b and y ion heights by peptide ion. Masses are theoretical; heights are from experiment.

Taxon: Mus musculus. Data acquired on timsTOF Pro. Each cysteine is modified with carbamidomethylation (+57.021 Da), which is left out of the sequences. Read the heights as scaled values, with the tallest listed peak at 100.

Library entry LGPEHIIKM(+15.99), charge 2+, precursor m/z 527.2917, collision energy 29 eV
407.232|64% <y3+>; 520.316|67% <y4+>; 534.267|85% <b5+>; 647.351|100% <b6+>; 657.375|94% <y5+>; 760.435|60% <b7+>; 786.418|12% <y6+>; 883.471|44% <y7+>; 888.530|32% <b8+>; 940.492|96% <y8+>

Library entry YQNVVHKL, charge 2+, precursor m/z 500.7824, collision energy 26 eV
397.256|96% <y3+>; 406.172|78% <b3+>; 496.324|45% <y4+>; 595.393|12% <y5+>; 709.436|100% <y6+>; 837.494|28% <y7+>

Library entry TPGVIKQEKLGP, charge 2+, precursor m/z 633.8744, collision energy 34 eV
355.198|67% <b4+>; 468.282|64% <b5+>; 543.314|60% <y5+>; 671.372|100% <y6+>; 724.435|84% <b7+>; 799.467|24% <y7+>; 853.478|49% <b8+>; 912.551|45% <y8+>; 981.573|72% <b9+>; 1094.657|45% <b10+>